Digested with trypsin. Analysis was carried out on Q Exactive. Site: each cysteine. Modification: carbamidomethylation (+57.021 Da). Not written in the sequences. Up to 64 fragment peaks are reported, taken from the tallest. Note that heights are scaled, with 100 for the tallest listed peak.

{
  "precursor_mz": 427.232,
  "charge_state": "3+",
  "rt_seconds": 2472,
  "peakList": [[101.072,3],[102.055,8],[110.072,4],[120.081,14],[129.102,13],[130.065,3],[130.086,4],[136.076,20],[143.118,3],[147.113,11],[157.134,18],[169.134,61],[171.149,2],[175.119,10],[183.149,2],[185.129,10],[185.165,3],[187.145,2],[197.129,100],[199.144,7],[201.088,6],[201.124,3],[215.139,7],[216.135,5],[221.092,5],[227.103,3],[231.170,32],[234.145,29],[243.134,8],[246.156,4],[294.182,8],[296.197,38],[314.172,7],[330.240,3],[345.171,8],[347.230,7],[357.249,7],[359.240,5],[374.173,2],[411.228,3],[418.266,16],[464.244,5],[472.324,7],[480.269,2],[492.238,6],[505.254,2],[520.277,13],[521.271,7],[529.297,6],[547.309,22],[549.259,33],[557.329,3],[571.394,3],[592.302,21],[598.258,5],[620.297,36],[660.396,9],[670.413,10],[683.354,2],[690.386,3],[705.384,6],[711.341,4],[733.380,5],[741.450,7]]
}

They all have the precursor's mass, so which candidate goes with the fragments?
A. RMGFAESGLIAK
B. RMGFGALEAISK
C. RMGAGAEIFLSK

Answer B: RMGFGALEAISK. b and y ions matched: 3 for A, 11 for B and 4 for C.

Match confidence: confident, 99%
Ion assignments: b6 at 620.297; b5 at 549.259; y2 at 234.145; y5 at 547.309; a6 at 592.302; y4 at 418.266; imm F at 120.081; y1-H2O at 129.102; y1 at 147.113; y6 at 660.396; b3 at 345.171; imm E at 102.055; int(ALE) at 314.172; y3 at 347.230; b4 at 492.238; y5-H2O at 529.297; a7 at 705.384; y2-H2O at 216.135; b7 at 733.380; a4 at 464.244; y1-NH3 at 130.086; y4-NH3 2+ at 201.124